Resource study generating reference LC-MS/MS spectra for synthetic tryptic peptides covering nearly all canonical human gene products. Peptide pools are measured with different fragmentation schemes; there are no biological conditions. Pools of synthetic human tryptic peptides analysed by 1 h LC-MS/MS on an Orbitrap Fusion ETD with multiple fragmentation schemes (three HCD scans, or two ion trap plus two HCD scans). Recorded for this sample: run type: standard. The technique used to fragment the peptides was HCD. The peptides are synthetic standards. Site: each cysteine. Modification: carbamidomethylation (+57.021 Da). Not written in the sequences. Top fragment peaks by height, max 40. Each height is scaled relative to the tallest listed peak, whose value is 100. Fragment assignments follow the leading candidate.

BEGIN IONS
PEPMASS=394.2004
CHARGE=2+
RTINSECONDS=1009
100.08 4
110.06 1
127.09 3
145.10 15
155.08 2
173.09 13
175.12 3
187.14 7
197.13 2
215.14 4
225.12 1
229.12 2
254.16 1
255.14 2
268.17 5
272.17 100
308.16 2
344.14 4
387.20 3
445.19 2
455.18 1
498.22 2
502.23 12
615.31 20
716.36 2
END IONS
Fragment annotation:
ion	m/z
y1 +R	175.12
y2 +P	272.17
y3 +D	387.20
y4 +D	502.23
y5 +L	615.31
y5^2+	308.16
y6 +T	716.36
b2 +AT	173.09
y2-H2O	254.16
y2-NH3	255.14
b2-H2O	155.08
b3-H2O	268.17
b5-H2O	498.22
a2	145.10
internal TL-CO	187.14
internal TL-H2O	197.13
internal TL	215.14
internal LD	229.12
internal LDD	344.14
internal TLDD	445.19
Sequence: ATLDDPR
Est. probability: 99%
Monoisotopic mass: 786.3872 Da; Mass error: -1.2 ppm; Matched intensity: 95%; Bonds covered: 6 of 6; Neutral mass: 786.386 Da